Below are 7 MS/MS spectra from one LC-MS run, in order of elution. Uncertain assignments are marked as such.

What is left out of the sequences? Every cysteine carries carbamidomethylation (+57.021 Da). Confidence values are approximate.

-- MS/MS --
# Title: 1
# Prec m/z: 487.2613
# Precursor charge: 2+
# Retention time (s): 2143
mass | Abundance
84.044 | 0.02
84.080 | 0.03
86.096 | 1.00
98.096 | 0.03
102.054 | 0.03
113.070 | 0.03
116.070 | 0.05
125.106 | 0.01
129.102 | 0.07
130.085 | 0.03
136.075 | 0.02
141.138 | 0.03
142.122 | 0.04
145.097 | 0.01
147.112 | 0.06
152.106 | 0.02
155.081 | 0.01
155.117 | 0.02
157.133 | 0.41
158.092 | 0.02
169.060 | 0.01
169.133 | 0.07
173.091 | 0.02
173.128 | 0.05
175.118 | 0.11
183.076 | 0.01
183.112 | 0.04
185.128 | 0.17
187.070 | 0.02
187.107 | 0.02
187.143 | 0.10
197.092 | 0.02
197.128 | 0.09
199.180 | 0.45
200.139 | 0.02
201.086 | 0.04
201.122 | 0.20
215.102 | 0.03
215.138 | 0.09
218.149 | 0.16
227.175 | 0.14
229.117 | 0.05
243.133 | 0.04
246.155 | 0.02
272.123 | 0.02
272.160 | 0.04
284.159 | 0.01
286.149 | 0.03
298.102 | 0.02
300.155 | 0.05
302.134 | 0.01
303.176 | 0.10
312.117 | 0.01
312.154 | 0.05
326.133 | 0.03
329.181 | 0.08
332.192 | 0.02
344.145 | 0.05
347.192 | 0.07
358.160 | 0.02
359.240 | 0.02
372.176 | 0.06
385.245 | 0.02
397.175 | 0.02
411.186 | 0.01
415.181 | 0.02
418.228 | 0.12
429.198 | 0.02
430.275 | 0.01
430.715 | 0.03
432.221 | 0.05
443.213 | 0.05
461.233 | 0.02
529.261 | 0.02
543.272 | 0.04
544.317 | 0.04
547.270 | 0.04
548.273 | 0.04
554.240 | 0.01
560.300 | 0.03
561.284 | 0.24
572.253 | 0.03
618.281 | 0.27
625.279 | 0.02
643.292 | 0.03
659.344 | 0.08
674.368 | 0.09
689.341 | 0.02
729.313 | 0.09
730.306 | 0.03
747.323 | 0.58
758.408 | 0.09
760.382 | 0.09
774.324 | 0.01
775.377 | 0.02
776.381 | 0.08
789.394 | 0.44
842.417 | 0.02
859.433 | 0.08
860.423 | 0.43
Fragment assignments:
y1 +K: 147.112
y2 +A: 218.149
y3 +E: 347.192
y4 +A: 418.228
y5 +E[+14.0157]: 561.284
y6 +I: 674.368
y7 +D: 789.394
y8 +A: 860.423
y8^2: 430.715
b2 +LA: 185.128
b3 +D: 300.155
y1-18: 129.102
y1-17: 130.085
y2-18: 200.139
y2-17: 201.122
y3-18: 329.181
y5-18: 543.272
y8-18: 842.417
a2: 157.133
a3: 272.160
int AE-28: 173.091
int AE-18: 183.076
int AD: 187.070
int E[+14.0157]A-28: 187.107
int E[+14.0157]A-18: 197.092
int AE: 201.086
int E[+14.0157]A: 215.102
int DI: 229.117
int AEA: 272.123
int E[+14.0157]AE-18: 326.133
int E[+14.0157]AE: 344.145
int DIE[+14.0157]: 372.176
int E[+14.0157]AEA: 415.181
int ADIE[+14.0157]: 443.213
E-18 immonium: 84.044
K-17 immonium: 84.080
L/I immonium: 86.096
E immonium: 102.054
Candidate: LADIE[+14.0157]AEAK
Est. probability: 0.90
Runners-up: none close
Modifications: methylation on E5; Chemical formula: C42H72N10O16; Error: -4.9 ppm; Intensity explained: 54%; From protein: S-layer protein (slp, Q6M088); Order not fixed by the main ion series: none

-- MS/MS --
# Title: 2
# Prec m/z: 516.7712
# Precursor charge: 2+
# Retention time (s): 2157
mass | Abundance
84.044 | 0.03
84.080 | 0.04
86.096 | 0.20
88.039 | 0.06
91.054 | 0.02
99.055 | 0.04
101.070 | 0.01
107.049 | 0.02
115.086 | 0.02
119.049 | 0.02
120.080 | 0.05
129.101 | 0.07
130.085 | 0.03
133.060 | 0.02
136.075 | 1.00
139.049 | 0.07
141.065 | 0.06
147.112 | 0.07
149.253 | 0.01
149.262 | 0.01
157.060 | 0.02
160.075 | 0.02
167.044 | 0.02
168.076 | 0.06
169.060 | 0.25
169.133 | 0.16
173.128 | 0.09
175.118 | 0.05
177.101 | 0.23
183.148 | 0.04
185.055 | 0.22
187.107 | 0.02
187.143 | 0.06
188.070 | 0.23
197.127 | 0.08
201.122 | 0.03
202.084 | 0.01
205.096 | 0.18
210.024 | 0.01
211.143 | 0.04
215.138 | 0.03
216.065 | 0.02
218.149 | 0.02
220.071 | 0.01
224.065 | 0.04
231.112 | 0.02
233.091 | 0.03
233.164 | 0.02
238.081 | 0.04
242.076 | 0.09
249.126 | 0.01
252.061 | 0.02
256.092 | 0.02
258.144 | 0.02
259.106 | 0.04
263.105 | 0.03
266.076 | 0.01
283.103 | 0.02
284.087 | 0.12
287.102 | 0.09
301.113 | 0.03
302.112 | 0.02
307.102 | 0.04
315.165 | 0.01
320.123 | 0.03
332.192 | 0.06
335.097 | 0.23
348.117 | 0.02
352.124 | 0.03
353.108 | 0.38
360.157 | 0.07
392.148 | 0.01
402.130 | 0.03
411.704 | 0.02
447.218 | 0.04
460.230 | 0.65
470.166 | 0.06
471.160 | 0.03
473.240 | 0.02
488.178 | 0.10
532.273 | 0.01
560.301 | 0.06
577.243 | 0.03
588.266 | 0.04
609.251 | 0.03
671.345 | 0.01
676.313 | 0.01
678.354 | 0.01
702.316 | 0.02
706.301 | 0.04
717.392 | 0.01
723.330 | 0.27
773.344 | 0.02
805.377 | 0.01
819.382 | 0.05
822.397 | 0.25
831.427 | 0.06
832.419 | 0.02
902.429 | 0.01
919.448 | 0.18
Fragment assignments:
y1 +K: 147.112
y2 +A: 218.149
y3 +N: 332.192
y4 +D: 447.218
y5 +L: 560.301
y6 +M[+31.9898]: 723.330
y7 +V: 822.397
y7^2: 411.704
y8 +P: 919.448
y8^2: 460.230
b2 +IP: 211.143
b4 +VM[+31.9898]: 473.240
y1-18: 129.101
y1-17: 130.085
y2-17: 201.122
y3-17: 315.165
y6-17: 706.301
y7-17: 805.377
y8-17: 902.429
a2: 183.148
int DNA: 301.113
int PVM[+31.9898]: 360.157
int M[+31.9898]LD: 392.148
int PVM[+31.9898]LD: 588.266
K-17 immonium: 84.080
L/I immonium: 86.096
D immonium: 88.039
Candidate: IPVM[+31.9898]LDNAK
Est. probability: 0.90
Runners-up: none close
Modifications: dioxidation on M4; Chemical formula: C44H77N11O15S; Error: -4.1 ppm; Intensity explained: 32%; Order not fixed by the main ion series: none

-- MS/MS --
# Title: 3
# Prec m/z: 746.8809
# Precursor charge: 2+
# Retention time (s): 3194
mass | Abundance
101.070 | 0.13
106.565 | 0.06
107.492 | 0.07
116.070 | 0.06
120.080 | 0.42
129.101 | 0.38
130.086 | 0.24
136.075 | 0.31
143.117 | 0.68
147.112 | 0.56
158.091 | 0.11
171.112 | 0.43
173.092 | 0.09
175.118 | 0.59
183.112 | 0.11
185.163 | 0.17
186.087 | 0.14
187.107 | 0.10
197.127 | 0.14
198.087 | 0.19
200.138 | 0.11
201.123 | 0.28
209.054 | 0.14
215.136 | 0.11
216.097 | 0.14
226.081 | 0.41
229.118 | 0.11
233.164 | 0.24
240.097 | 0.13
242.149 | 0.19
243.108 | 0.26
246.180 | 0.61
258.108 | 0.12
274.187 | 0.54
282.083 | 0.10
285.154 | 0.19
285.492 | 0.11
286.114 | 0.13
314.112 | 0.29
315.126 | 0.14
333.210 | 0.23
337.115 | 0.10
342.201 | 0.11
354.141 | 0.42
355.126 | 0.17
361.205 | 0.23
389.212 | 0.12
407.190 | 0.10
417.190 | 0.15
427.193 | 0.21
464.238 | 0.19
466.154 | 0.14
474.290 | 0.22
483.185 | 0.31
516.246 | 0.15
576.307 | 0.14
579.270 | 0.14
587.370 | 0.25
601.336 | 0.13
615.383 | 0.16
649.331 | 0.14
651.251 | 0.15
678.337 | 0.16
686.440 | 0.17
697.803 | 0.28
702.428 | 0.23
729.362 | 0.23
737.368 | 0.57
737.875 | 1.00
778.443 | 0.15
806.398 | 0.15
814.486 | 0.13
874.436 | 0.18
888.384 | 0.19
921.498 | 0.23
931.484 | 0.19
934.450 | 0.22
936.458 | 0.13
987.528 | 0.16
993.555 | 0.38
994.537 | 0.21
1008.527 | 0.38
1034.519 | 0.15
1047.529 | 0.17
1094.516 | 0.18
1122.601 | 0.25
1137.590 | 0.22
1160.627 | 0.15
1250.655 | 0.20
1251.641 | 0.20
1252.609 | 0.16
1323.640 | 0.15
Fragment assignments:
y1 +K: 147.112
y2 +V: 246.180
y3 +S: 333.210
y7: 778.443
y8 +E[+14.0157]: 921.498
y9 +S: 1008.527
b2 +AV: 171.112
b3 +A: 242.149
y1-18: 129.101
y1-17: 130.086
a2: 143.117
precursor-18^2: 737.875
int VAN: 285.154
int ANE: 315.126
F immonium: 120.080
Candidate: AVANESE[+14.0157]ANFISVK
Est. probability: 0.90
Runners-up: none close
Modifications: methylation on E7; Chemical formula: C65H105N17O23; Error: -6.5 ppm; Intensity explained: 29%; Order not fixed by the main ion series: A1-V2, N4-E5, A8-I11

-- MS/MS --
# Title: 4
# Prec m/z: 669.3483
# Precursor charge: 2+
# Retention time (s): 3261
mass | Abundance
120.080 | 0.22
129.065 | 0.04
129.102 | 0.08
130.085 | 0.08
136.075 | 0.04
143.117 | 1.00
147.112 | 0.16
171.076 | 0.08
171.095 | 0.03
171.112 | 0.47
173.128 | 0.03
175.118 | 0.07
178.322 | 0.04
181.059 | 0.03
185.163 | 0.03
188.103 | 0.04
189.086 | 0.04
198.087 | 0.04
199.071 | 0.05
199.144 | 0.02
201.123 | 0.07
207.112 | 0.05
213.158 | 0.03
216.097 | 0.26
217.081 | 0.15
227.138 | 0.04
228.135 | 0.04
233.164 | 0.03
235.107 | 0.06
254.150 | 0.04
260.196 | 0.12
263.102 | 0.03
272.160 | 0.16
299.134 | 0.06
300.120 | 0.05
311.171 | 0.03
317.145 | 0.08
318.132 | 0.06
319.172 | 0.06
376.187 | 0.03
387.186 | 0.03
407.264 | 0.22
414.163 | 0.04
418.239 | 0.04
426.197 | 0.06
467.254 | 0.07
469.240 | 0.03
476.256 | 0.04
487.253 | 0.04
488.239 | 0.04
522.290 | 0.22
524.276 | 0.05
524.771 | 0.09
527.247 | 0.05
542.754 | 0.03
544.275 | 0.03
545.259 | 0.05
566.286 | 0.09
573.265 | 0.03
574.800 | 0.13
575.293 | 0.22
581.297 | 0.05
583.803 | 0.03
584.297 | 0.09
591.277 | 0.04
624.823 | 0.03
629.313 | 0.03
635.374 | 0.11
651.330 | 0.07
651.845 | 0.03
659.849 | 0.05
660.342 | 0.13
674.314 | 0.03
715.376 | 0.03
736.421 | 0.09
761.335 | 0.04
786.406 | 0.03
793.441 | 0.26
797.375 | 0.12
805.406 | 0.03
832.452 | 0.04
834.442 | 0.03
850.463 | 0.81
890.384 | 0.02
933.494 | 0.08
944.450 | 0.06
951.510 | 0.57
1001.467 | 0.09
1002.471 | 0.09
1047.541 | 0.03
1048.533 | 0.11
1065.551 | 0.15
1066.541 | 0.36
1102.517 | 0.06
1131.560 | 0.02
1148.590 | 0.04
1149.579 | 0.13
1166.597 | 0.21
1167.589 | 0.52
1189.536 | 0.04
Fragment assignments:
y1 +K: 147.112
y2 +L: 260.196
y3 +F: 407.264
y4 +D: 522.290
y5 +I: 635.374
y6 +T: 736.421
y7 +G: 793.441
y8 +G: 850.463
y9 +T: 951.510
y9^2: 476.256
y10 +N[+0.9840]: 1066.541
y11 +T: 1167.589
y11^2: 584.297
b2 +AV: 171.112
b3 +T: 272.160
b4 +N[+0.9840]: 387.186
b6 +TG: 545.259
y1-18: 129.102
y1-17: 130.085
y8-18: 832.452
y9-18: 933.494
y9-18^2: 467.254
y10-18: 1048.533
y10-18^2: 524.771
y11-18: 1149.579
y11-18^2: 575.293
y12-18^2: 624.823
b3-18: 254.150
b6-18: 527.247
a2: 143.117
precursor-18^2: 660.342
int VT-28: 173.128
int TN[+0.9840]-28: 189.086
int TGG-18: 198.087
int TN[+0.9840]-18: 199.071
int VT: 201.123
int TGG: 216.097
int TN[+0.9840]: 217.081
int DF-28: 235.107
int DF: 263.102
int TGGT: 317.145
int IDF: 376.187
F immonium: 120.080
Candidate: AVTN[+0.9840]TGGTIDFLK
Est. probability: 0.98
Runners-up: none close
Modifications: deamidation on N4; Chemical formula: C59H96N14O21; Error: -4.0 ppm; Intensity explained: 72%; Order not fixed by the main ion series: A1-V2

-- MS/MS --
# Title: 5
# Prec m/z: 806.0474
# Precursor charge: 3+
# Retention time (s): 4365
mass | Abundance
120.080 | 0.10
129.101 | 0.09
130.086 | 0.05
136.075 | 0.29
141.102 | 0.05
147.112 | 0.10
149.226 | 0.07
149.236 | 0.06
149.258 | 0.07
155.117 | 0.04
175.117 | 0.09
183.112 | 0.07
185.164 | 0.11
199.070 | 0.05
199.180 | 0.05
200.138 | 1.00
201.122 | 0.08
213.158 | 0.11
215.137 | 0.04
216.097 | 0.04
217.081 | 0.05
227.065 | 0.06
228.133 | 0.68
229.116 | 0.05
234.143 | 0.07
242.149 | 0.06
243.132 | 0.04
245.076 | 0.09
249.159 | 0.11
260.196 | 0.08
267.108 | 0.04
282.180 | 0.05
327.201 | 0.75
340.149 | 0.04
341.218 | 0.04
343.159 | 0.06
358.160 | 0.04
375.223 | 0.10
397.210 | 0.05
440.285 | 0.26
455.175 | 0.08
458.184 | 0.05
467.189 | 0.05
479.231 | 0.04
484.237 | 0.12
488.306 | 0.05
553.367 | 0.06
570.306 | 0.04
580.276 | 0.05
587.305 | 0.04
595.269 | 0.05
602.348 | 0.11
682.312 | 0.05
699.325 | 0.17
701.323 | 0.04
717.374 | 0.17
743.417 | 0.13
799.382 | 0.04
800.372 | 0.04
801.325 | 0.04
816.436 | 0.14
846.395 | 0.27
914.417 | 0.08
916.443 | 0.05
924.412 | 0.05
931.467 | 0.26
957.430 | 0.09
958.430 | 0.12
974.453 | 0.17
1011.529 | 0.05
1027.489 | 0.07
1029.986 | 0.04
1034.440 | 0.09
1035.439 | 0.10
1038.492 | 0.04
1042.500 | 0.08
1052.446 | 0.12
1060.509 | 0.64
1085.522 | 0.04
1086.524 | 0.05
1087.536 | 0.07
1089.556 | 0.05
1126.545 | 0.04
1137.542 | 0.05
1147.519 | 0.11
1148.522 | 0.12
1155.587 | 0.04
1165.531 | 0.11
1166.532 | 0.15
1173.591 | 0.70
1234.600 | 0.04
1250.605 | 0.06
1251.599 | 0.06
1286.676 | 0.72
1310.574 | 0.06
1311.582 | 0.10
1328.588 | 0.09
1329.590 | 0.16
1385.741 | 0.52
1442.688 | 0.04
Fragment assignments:
y1 +K: 147.112
y2 +S: 234.143
y3 +Y: 397.210
y4 +S: 484.237
y6 +SQ: 699.325
y7 +F: 846.395
y8 +Q: 974.453
y9 +I: 1087.536
y10 +Y: 1250.605
b2 +ED: 245.076
b3 +L: 358.160
b9: 1052.446
b10 +I: 1165.531
b11 +Y: 1328.588
y1-18: 129.101
y1-17: 130.086
y5-17: 595.269
y8-17: 957.430
b2-18: 227.065
b3-18: 340.149
b4-18: 455.175
b9-18: 1034.440
b10-18: 1147.519
b11-18: 1310.574
a2: 217.081
a10: 1137.542
int AEHE: 467.189
F immonium: 120.080
Y immonium: 136.075
y8-17 M+1: 958.430
b9-18 M+1: 1035.439
b10-18 M+1: 1148.522
b10 M+1: 1166.532
y10 M+1: 1251.599
b11-18 M+1: 1311.582
b11 M+1: 1329.590
Candidate: EDLDLAEHEIYIQFSQSYSK isolated at M+1
Est. probability: 0.99
Runners-up: none close
Modifications: none; Chemical formula: C108H159N25O38; Intensity explained: 29%; Order not fixed by the main ion series: E1-D2, D4-E9, S15-Q16

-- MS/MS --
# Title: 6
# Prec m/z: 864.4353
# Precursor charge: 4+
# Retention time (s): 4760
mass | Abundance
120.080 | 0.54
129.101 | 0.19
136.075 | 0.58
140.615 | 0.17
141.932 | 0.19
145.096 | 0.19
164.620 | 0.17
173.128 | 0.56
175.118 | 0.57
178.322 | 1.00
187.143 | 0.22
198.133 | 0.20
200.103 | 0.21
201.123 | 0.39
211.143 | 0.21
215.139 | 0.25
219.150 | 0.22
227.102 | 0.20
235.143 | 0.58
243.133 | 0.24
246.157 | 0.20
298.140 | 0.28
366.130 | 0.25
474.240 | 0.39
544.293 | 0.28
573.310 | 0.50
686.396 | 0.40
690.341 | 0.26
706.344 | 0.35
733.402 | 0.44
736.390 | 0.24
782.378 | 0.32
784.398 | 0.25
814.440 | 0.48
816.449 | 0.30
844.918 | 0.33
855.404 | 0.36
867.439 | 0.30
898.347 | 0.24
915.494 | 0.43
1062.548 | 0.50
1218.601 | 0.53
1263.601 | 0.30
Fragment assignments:
y1 +R: 175.118
y2 +A: 246.157
y4 +NN: 474.240
y5 +V: 573.310
y6 +L: 686.396
y7 +Q: 814.440
y8 +T: 915.494
y9 +F: 1062.548
b15^2: 782.378
a2: 235.143
int PEA: 298.140
F immonium: 120.080
Y immonium: 136.075
Candidate: YVPLKDSN[+0.9840]GATIGM[+15.9949]VFVGTPEAQFTQLVNNAR
Est. probability: 0.85
Runners-up: anything else (prob. 0.15)
Modifications: deamidation on N8 and oxidation on M14; Chemical formula: C153H240N40O49S; Error: -3.4 ppm; Intensity explained: 39%; Order not fixed by the main ion series: Y1-V15, F16-Q23

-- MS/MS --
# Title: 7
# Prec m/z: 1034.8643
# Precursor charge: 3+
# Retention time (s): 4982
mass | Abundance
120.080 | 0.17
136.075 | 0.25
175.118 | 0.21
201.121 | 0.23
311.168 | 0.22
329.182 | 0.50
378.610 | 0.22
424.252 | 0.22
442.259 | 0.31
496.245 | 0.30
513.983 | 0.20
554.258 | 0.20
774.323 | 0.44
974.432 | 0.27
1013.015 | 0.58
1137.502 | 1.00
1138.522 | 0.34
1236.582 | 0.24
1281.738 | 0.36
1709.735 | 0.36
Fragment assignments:
y4: 496.245
y6 +YD: 774.323
y8 +SI: 974.432
y9 +Y: 1137.502
y10 +V: 1236.582
b2 +IS: 201.121
b3 +Q: 329.182
b4 +L: 442.259
b12: 1281.738
b3-18: 311.168
b4-18: 424.252
Y immonium: 136.075
Candidate: ISQLITLN[+0.9840]GLQVINGAQTVYSIYDAYDK isolated at M+1
Est. probability: 0.80
Runners-up: ISQLITLNGLQVIN[+0.9840]GAQTVYSIYDAYDK isolated at M+1 (prob. 0.05); anything else (prob. 0.15)
From protein: Abortive phage infection protein C-terminal domain-containing protein (MMP0481, Q6LZZ2)

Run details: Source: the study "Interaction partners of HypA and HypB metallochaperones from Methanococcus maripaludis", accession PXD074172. The sample under study is from Methanococcus maripaludis. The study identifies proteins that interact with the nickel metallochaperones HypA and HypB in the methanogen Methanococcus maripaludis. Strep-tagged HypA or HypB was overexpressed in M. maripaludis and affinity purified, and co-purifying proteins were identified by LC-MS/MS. Enzyme: trypsin. Acquisition was done on Orbitrap Fusion Lumos.